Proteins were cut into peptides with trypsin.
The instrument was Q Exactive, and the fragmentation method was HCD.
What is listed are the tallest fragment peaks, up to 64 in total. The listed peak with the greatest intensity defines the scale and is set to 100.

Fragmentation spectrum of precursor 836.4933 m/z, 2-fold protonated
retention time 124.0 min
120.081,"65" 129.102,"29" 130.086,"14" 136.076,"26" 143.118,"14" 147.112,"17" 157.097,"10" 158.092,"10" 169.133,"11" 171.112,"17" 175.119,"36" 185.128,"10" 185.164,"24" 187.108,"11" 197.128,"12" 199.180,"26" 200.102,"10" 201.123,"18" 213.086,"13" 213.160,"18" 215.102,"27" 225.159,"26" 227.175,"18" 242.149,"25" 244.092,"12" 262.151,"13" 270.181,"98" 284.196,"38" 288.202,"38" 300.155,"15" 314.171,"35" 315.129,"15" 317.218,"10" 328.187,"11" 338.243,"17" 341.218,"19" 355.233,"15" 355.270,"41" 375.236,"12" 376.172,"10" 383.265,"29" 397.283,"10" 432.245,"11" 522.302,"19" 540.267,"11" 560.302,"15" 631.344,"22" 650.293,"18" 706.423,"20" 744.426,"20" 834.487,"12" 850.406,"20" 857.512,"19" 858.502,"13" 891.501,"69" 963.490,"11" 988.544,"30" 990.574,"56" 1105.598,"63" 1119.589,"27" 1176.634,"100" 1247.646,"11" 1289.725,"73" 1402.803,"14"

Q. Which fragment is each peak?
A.
ion	m/z
y1	175.119
y2	262.151
y3	375.236
y4	522.302
y6	706.423
y7	834.487
y8	891.501
y9	990.574
y10	1105.598
y11	1176.634
y12	1289.725
y13	1402.803
b2	157.097
b3	270.181
b4	383.265
y1-NH3	158.092
a2	129.102
a4	355.270
int. GL-CO	143.118
int. GL	171.112
int. LA	185.128
int. DV-CO	187.108
int. LI-CO	199.180
int. QA	200.102
int. LS	201.123
int. DV	215.102
int. LI	227.175
int. GLI	284.196
int. LAD	300.155
int. GLIL	397.283
imm F	120.081

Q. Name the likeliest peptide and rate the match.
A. VGLILADVGQALFLSR, 0.99

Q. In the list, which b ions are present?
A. b2, b3 and b4.

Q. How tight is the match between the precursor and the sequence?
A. Theoretical m/z = 836.4932, thus error = +0.1 ppm.